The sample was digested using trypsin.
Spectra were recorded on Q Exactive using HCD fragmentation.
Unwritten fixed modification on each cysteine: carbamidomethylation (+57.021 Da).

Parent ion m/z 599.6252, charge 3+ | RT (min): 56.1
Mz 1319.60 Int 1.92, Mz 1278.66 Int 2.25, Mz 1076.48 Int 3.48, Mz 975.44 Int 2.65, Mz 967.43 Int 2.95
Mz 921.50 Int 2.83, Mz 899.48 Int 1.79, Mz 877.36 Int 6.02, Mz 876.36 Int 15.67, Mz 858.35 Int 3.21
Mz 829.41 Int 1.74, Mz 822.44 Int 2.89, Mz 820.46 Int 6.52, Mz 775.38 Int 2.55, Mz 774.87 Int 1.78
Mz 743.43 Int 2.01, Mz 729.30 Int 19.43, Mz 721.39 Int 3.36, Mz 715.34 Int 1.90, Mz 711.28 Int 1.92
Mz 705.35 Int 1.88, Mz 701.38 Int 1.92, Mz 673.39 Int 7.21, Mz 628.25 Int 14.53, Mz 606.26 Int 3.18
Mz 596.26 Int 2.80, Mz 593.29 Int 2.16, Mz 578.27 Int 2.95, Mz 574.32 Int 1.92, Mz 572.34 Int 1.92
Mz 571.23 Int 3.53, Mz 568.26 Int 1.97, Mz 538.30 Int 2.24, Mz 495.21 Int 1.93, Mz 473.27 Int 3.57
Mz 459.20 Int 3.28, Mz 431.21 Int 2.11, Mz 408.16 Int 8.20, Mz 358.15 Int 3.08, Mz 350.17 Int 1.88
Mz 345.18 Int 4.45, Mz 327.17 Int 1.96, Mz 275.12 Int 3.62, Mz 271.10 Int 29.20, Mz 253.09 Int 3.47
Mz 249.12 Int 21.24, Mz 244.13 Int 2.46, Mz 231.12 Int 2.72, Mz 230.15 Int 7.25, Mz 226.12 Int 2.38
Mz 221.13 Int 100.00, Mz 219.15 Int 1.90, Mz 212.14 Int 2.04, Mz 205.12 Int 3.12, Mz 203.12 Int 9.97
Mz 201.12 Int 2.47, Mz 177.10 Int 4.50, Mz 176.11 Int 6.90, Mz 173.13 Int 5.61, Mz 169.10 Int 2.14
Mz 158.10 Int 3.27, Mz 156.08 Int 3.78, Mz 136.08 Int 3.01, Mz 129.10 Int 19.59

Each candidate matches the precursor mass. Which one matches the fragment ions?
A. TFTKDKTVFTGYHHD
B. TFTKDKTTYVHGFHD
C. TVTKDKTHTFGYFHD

Answer: A

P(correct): 99%
Interpreted peaks: 221.13: a2 | 271.10: y2 | 249.12: b2 | 729.30: y6 | 876.36: y7 | 628.25: y5 | 408.16: y3 | 230.15: internal-TK | 173.13: internal-TV-CO | 345.18: internal-TKD | 275.12: internal-HH | 473.27: internal-TKDK | 571.23: y4 | 1076.48: y9 | 253.09: y2-H2O | 721.39: b6 | 459.20: internal-TGYH | 858.35: y7-H2O | 358.15: internal-GYH | 136.08: immonium Y | 822.44: b7 | 921.50: b8 | 231.12: b2-H2O | 975.44: y8 | 775.38: y13^2+i | 201.12: internal-TV | 244.13: internal-KD | 593.29: b5 | 212.14: internal-TK-H2O | 327.17: internal-TKD-H2O | 495.21: internal-GYHH | 711.28: y6-H2O | 1319.60: y11 | 715.34: y12-H2O^2 | 350.17: b3 | 774.87: y13^2